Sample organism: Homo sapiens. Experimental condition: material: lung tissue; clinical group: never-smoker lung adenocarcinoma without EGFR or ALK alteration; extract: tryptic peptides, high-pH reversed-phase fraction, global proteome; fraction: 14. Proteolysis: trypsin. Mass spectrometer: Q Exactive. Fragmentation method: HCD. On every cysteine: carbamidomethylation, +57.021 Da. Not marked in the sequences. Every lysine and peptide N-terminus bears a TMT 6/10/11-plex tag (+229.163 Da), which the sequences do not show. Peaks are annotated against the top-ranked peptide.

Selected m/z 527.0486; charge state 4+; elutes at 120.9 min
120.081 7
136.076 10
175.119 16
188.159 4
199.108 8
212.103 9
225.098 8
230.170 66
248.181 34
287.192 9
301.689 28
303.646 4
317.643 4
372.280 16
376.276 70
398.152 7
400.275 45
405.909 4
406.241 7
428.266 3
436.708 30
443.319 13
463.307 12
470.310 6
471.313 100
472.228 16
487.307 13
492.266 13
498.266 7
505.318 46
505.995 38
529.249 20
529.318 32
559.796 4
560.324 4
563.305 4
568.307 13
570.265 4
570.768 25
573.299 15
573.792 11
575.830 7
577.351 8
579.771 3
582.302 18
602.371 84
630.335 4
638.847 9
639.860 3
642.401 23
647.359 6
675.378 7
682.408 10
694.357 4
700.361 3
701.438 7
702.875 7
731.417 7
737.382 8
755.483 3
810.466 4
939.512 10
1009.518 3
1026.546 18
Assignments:
- 376.276: y1 +K
- 505.318: y2 +E
- 602.371: y3 +P
- 301.689: y3^2
- 701.438: y4 +V
- 287.192: b1 +G
- 400.275: b2 +L
- 471.313: b3 +A
- 682.408: b5 +PN
- 810.466: b6 +Q
- 939.512: b7 +E
- 1026.546: b8 +S
- 582.302: b9^2 +H
- 638.847: b10^2 +L
- 702.875: b11^2 +Q
- 487.307: y2-18
- 1009.518: b8-17
- 573.299: b9-18^2
- 573.792: b9-17^2
- 630.335: b10-17^2
- 694.357: b11-17^2
- 372.280: a2
- 443.319: a3
- 212.103: int PN
- 225.098: int SH
- 230.170: whole tag
Best hit: GLAPNQESHLQVPEK (confidence 0.99)
PTMs: only the fixed ones; Calculated monoisotopic mass: 2104.1682 Da; Bond coverage: 13 of 14; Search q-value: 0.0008; Source protein: Transforming acidic coiled-coil-containing protein 2 (TACC2, O95359); Measured neutral mass: 2104.165 Da